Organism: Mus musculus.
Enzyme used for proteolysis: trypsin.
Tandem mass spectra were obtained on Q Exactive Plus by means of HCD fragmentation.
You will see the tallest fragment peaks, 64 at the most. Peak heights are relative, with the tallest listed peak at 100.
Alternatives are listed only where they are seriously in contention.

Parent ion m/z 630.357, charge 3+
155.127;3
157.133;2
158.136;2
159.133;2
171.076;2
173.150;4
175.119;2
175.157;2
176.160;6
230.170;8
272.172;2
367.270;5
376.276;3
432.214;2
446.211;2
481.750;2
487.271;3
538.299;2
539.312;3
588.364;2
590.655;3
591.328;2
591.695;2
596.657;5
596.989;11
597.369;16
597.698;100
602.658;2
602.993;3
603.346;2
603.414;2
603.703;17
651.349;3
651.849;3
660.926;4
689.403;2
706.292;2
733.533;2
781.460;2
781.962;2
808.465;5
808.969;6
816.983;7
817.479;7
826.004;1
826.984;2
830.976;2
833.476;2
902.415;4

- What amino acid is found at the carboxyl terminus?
  K, that is, lysine.

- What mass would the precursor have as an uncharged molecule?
  1888.049 Da, which is the difference m/z − 1.00728 multiplied by 3.

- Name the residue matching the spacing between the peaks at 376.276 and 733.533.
  Here the gap is 357.257, a match for lysine (K) with a TMT 6/10/11-plex tag with its residue mass of 357.258.

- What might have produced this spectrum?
  - (tmt)-S(ph)GDDK(tmt)DK(tmt)K(tmt) (0.98)

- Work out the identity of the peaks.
  230.170 = intact tag, 367.270 = y(2)++, 376.276 = y(1)+, 597.698 = parent-H3PO4+++, 603.414 = y(4)++, 660.926 = y(5)++, 733.533 = y(2)+

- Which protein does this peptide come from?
  Cell division cycle and apoptosis regulator protein 1 (Ccar1, Q8CH18), residues 829 to 836.

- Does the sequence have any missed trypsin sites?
  2 (after K5 and K7).